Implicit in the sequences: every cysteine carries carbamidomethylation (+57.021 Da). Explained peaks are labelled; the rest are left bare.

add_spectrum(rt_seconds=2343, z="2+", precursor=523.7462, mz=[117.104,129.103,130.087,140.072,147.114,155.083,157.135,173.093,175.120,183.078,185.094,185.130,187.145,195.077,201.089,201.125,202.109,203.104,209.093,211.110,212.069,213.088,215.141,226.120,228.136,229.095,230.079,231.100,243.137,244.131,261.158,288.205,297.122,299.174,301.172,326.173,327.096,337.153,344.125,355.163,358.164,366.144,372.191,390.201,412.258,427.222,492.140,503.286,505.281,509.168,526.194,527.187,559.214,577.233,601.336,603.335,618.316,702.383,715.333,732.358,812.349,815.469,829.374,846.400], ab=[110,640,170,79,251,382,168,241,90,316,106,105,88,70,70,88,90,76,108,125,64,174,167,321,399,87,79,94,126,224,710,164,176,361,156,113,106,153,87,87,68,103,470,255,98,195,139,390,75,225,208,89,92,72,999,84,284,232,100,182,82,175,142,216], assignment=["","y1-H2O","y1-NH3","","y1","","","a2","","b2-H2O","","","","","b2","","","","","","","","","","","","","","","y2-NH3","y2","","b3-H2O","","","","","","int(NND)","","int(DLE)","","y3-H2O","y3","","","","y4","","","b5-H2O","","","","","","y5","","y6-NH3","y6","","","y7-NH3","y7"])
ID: EANNDLENK
Confidence: 0.99
Also possible: none
Elemental formula: C41H67N13O19
Mass error: +9.8 ppm
Intensity explained: 43%
Backbone bonds with an ion: 7 of 8
Source protein: Keratin, type I cytoskeletal 9 (KRT9, P35527)
Position in protein: 176-184
Protein's organism: Homo sapiens

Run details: The sample was taken from Homo sapiens. Fragmentation type: HCD.